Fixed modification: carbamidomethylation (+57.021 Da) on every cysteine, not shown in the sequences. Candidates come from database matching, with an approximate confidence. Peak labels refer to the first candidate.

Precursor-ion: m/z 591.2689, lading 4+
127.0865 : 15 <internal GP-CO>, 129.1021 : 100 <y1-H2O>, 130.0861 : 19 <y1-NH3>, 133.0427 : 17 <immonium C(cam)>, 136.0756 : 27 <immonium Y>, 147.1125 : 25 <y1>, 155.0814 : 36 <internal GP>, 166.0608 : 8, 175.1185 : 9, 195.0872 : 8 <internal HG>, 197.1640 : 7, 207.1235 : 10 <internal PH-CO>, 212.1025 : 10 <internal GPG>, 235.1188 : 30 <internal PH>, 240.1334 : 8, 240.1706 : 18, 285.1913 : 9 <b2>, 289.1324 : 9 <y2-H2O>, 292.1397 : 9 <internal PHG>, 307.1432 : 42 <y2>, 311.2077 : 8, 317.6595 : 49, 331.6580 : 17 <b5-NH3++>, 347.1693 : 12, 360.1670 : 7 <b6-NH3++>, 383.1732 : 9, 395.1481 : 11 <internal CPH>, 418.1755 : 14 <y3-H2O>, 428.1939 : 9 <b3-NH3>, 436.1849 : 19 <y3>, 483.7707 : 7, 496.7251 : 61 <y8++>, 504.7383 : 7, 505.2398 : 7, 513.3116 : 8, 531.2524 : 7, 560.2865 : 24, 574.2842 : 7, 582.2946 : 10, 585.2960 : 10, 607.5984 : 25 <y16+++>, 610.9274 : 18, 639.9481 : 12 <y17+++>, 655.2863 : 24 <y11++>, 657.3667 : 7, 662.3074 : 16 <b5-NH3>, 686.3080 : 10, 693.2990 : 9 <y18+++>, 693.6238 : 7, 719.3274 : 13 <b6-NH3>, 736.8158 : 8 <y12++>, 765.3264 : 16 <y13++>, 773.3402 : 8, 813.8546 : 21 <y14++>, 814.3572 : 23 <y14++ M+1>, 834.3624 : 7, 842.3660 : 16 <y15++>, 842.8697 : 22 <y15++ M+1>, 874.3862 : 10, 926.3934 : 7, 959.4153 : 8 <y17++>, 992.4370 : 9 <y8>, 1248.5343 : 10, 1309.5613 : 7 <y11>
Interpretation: (carb)-KICPHGPGYTTDGRDIDECK
Conf.: very high
Intensity explained: 71%
Source protein: Fibrillin-2 (FBN2, P35556)
Residues: 2435-2454
Species: Homo sapiens
Observed mass: 2361.046 Da
Residues whose order the peaks leave open: K1-I2, T10-D12, G13-D17

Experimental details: organism=Homo sapiens. Conditions of this sample: clinical group: histologically normal; time: fetal; material: testis; extract: basic reversed-phase peptide fractionation; method: basic reversed-phase fractionation, LTQ Orbitrap Elite; fraction: 11. The proteins underwent trypsin digestion. Fragmentation method: HCD.